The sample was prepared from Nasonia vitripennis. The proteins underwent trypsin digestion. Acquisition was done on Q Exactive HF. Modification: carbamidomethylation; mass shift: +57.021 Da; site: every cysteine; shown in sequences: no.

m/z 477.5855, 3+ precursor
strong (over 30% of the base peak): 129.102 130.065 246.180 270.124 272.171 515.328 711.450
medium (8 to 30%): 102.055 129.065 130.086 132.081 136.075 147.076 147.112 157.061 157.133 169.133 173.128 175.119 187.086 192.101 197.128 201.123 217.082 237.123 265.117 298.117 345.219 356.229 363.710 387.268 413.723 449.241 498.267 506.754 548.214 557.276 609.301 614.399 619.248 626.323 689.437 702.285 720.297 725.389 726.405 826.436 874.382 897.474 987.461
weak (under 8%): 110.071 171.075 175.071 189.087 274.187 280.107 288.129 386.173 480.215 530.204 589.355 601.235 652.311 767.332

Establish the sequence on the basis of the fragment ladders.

Precursor (3+) at m/z 477.5855: neutral mass 1429.735 Da.

Start at 19.018 (water plus a proton) and follow the y series from the C-terminus:
y1 175.119: +156.101 = R
y2 274.187: +99.068 = V
y3 387.268: +113.081 = L/I
y4 515.328: +128.060 = Q
y5 614.399: +99.071 = V
y6 711.450: +97.051 = P
Last y ion to whole peptide (MH+): 719.29 = a stretch of undetermined residues

Series: b; read from: N-terminus; start: a proton (1.007):
b? 548.214: +547.207 = a stretch of undetermined residues
b? 619.248: +71.034 = A
b? 720.297: +101.049 = T

Partial sequence: <gap 547.207>ATPVQLVR. L = Leu or Ile.

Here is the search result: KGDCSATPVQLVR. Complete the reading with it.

KGDC[+57.0215]S accounts for the 547.207 gap (calc. 547.206).
The peptide's calculated mass is 1429.735 Da.

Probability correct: 0.99
Peak identities:
mz,ion
515.328,y4
711.450,y6
720.297,b7
175.119,y1
619.248,b6
702.285,b7-18
356.229,y6^2
614.399,y5
548.214,b5
387.268,y3
601.235,b6-18
274.187,y2
530.204,b5-18
Probable co-eluting peptide: EWTDATVQHDVK, 3+, precursor 476.90. Ions: y1 147.112, y2 246.180, y4 498.267, y5 626.323, y6 725.389, y7 826.436, y8 897.474